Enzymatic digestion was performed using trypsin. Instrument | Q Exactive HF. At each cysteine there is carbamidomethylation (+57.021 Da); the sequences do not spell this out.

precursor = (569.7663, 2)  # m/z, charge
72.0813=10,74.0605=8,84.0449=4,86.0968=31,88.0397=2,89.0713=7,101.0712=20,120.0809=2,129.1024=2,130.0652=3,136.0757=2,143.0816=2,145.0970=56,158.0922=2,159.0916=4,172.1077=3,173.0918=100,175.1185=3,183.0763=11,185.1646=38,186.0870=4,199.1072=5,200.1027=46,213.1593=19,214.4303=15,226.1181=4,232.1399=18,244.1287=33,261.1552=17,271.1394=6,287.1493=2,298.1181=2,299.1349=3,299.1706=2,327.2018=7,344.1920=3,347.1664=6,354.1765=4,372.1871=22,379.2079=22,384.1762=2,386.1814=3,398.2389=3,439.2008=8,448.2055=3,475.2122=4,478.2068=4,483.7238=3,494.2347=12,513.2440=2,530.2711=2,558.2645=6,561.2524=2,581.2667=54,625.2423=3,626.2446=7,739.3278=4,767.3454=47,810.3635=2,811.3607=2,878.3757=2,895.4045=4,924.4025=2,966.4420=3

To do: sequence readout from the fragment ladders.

Precursor m/z = 569.7663, charge = 2+, neutral mass = 1137.518 Da.

y series, C-terminal end first, starting from the mass of water plus a proton (19.018):
y1 175.1185: +156.1007 = R
y2 232.1399: +57.0214 = G
y3 379.2079: +147.0680 = F
y4 494.2347: +115.0268 = D
y5 581.2667: +87.0320 = S
y6 767.3454: +186.0787 = W
y7 895.4045: +128.0591 = Q
y8 966.4420: +71.0375 = A
Gap from the last y ion to MH+: 172.08 = possibly A + T

The b series goes from the N-terminus, and its starting value is a proton (1.007):
b2 173.0918: +172.0845 = possibly A + T
b3 244.1287: +71.0369 = A
b4 372.1871: +128.0584 = Q
b5 558.2645: +186.0774 = W

Reading, N- to C-terminus: <172.0845>AQWSDFGR (unresolved stretches are given as masses).

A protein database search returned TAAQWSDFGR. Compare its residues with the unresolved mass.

172.0845 = TA (calculated 172.085)
The whole peptide comes to 1137.520 Da, against 1137.518 measured.

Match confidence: almost certain, 99%
Ions assigned:
74.06 a1
84.04 immonium Q-NH3
88.04 immonium D
101.07 immonium Q
120.08 immonium F
143.08 int(AA)
145.10 a2
158.09 y1-NH3
159.09 immonium W
172.11 int(AQ-CO)
173.09 b2
175.12 y1
200.10 int(AQ)
226.12 b3-H2O
232.14 y2
244.13 b3
271.14 int(AAQ)
344.19 a4
354.18 b4-H2O
372.19 b4
379.21 y3
384.18 y6++
386.18 int(AQW)
439.20 y7-H2O++
448.21 y7++
475.21 y8-NH3++
483.72 y8++
494.23 y4
530.27 a5
558.26 b5
561.25 precursor-NH3++
581.27 y5
767.35 y6
878.38 y7-NH3
895.40 y7
966.44 y8